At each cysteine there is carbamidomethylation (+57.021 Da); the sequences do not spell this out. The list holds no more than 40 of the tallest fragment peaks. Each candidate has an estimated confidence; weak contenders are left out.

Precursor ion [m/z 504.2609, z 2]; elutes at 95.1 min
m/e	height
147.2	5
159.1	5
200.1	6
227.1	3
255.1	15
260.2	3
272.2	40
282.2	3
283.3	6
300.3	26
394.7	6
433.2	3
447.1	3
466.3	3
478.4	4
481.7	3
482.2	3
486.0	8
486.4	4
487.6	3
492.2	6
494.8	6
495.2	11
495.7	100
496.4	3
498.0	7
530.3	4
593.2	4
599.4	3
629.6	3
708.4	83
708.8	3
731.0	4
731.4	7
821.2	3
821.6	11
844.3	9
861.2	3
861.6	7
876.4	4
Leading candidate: WLDDFAIK 0.99
Elemental formula: C49H70N10O13; Theoretical neutral mass: 1006.5124 Da; Backbone bonds with an ion: 5 of 7; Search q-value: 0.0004; Protein match: Apolipoprotein D (AB1Y20_021780, A0AB34JKR0); Location: 194-201; Protein's organism: Prymnesium parvum
Assigned peaks: y1+ 147.2, y2+ 260.2, a2+ 272.2, b2-H2O+ 282.2, b2+ 300.3, y4+ 478.4, precursor-H2O++ 495.7, b4+ 530.3, y6+ 708.4, y7+ 821.6, b7+ 861.6

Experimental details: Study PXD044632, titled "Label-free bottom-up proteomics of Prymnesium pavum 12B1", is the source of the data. Sampled organism(s): Prymnesium parvum. Experimental condition: strain: 12B1; material: lyophilized cell pellet; extract: tryptic peptides (urea/SDS lysate). The digest was prepared with trypsin. Instrument and fragmentation method: Orbitrap Fusion, CID. MS2 resolution: low (0.5 m/z tolerance).